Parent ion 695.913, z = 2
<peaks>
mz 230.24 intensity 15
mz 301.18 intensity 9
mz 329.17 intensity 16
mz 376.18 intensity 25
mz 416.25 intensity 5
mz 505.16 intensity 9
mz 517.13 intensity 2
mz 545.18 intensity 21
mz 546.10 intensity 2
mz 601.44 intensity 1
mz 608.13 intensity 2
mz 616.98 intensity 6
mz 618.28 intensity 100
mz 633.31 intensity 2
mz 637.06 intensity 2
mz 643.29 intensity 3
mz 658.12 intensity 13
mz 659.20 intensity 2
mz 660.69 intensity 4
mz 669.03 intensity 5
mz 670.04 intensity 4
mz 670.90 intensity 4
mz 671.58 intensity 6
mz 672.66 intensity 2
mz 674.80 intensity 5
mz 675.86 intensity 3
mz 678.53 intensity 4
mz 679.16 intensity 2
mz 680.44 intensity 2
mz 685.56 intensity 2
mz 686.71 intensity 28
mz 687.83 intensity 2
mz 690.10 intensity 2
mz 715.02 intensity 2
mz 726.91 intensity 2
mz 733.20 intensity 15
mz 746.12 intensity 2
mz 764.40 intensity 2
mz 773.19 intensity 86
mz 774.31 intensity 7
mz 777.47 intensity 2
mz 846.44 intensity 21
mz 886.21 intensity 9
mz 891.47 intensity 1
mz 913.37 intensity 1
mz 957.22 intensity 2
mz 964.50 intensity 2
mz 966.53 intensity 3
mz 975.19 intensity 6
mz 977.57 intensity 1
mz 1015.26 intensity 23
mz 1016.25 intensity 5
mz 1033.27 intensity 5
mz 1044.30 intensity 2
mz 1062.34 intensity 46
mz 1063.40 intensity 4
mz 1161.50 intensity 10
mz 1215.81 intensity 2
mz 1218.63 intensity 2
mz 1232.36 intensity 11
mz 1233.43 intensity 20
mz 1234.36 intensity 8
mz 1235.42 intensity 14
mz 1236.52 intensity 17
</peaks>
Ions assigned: y1 (376.18), y2 (505.16), y3 (618.28), y4 (733.20), y5 (846.44), y6 (975.19), y7 (1062.34), b1 (329.17), b2 (416.25), b3 (545.18), b4 (658.12), b5 (773.19), b6 (886.21), b7 (1015.26), y6-H2O (957.22), a1 (301.18), a3 (517.13), parent-H2O²⁺ (686.71), b3 isotope (546.10), b4 isotope (659.20), b5 isotope (774.31), b7 isotope (1016.25), y7 isotope (1063.40)
Top candidate: [+229.1629]-VSELDLEK[+229.1629]
Confidence: almost certain, 99%
Elemental formula: C56[13C]8H109N11[15N]2O20
Monoisotopic mass: 1389.8121 Da
Explained intensity: 71%
Organism: Mus musculus
Precursor neutral mass: 1389.811 Da
Residues the ladder does not order: none

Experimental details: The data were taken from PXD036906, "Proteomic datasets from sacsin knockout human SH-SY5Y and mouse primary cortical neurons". The origin of the sample is Mus musculus. For digestion, trypsin was used. Note that fragmentation was by CID. Expect fragment mass errors of up to 0.5 m/z.